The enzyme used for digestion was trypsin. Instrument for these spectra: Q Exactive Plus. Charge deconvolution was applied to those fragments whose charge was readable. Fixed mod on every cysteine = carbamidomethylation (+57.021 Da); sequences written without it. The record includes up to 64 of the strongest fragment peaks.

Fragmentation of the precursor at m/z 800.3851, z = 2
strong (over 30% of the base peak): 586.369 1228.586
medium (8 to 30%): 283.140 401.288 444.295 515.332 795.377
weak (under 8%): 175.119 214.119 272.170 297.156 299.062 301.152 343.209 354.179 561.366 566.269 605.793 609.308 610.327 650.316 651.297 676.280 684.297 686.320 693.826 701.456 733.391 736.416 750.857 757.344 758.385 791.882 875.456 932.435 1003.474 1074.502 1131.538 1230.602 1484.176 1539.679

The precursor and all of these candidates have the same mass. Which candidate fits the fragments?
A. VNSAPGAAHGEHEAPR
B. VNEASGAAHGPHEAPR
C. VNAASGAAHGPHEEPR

A
A count of matched b and y ions gives 16 for A, 7 for B and 5 for C.

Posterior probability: 0.99
Peak labels: 175.119 y1 | 214.119 b2 | 272.170 y2 | 283.140 b3-H2O | 297.156 int. APGA | 301.152 b3 | 343.209 y3 | 354.179 b4-H2O | 566.269 y11(2+) | 605.793 y12-H2O(2+) | 609.308 y5 | 650.316 y13(2+) | 693.826 y14(2+) | 750.857 y15(2+) | 795.377 y7 | 932.435 y8 | 1003.474 y9 | 1074.502 y10 | 1131.538 y11 | 1228.586 y12